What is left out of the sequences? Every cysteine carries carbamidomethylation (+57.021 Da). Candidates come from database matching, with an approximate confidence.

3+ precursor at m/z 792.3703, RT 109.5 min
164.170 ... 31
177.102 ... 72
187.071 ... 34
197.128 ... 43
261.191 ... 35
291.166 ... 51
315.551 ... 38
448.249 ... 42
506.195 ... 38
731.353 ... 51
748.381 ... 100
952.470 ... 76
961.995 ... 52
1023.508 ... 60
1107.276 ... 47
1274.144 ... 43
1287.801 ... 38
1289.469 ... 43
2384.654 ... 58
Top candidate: EGEEDGLHLTEAAAGFDQTLSGK, low
Assignments: 187.07 b2 | 291.17 y3 | 731.35 y7-NH3 | 748.38 y7 | 952.47 y9 | 1023.51 y10

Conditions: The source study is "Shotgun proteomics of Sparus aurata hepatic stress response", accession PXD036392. The sample under study is from Sparus aurata. Experimental condition: material: liver; trial: net handling; time: 45 days. The peptides come from proteins digested with trypsin. Data acquired on Q Exactive.